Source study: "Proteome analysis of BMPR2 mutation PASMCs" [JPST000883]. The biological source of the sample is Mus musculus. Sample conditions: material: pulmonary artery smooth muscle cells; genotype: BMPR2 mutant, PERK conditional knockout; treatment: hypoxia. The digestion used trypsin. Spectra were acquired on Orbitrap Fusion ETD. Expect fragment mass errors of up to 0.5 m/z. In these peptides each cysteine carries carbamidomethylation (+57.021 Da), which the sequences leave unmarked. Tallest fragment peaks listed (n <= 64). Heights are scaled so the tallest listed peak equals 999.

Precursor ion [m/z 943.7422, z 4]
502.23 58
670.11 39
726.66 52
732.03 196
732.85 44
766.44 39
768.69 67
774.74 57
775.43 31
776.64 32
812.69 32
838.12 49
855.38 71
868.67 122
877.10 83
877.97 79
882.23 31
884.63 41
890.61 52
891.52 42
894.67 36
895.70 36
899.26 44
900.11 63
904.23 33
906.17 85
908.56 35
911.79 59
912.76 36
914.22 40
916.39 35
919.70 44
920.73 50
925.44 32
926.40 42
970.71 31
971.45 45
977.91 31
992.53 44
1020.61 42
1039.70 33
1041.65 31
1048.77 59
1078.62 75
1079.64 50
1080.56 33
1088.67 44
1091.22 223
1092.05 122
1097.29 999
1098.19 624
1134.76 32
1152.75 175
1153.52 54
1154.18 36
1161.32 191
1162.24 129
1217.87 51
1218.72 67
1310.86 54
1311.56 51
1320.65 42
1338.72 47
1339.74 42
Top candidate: ISTSLPVLDLIDAIQPGSINYDLLKTENLDDEEK
Reliability: probable
Modified residues: none; Mass error: +1.2 ppm; Matched intensity: 37%; Bonds covered: 6 of 33; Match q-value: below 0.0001; Protein: Plastin-2 (Lcp1, Q61233); Location: 546-579; Precursor neutral mass: 3770.940 Da; Order not fixed by the main ion series: I1-L5, P6-D9, D12-A13, P16-K34
Fragment annotation:
y(19)+++ 732.03
y(20)++ 1161.32
y(29)+++ 1091.22
b(9) 926.40
b(11) 1152.75
b(13) 1338.72
y(24)-H2O+++ or y(24)-NH3+++ 906.17
y(19)++ or b(21)-H2O++ 1097.29
b(13) isotope 1339.74